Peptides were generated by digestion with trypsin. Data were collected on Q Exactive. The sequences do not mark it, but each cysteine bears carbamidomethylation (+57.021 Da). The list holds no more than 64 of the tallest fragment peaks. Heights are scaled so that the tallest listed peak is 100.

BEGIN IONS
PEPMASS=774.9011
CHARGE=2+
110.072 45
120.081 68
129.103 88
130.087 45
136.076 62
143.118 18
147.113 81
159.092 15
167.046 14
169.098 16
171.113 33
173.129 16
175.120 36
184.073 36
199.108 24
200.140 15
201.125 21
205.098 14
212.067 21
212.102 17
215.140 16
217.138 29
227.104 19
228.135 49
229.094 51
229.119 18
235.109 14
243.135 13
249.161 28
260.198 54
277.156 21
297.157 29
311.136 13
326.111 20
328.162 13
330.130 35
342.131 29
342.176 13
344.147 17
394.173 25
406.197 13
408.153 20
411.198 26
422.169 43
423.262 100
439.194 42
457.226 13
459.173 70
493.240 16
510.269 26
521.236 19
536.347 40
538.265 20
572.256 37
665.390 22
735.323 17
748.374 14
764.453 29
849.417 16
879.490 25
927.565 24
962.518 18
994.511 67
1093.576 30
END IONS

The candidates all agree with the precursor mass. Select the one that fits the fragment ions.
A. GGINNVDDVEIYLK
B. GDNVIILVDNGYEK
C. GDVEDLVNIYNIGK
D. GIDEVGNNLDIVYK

Answer: A
Series b and y, matched ions: 11 for A, 1 for B, 1 for C and 2 for D.

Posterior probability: 99%
Labelled peaks: y1-H2O 129.103; y1-NH3 130.087; imm(Y) 136.076; y1 147.113; a3 200.140; b3 228.135; y2 260.198; internal NNV 328.162; internal VDD 330.130; b4 342.176; internal DVE 344.147; internal EIY 406.197; y3 423.262; b5-NH3 439.194; internal DDVE 459.173; y4 536.347; b6-NH3 538.265; y5 665.390; y6 764.453; y7 879.490; y8 994.511; y9 1093.576